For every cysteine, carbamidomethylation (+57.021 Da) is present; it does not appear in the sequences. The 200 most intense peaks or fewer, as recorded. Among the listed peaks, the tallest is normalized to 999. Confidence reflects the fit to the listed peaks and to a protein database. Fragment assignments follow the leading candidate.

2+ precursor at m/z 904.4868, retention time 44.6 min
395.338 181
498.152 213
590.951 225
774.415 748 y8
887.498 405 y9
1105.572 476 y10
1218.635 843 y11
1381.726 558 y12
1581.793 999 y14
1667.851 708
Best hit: IIAEYIW[Dioxidation]IGGSGIDLR
Estimated confidence: 0.40

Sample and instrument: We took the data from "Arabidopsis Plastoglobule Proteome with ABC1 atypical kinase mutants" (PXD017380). Species of origin: Arabidopsis thaliana. Protease: trypsin. Spectra were acquired on Q Exactive.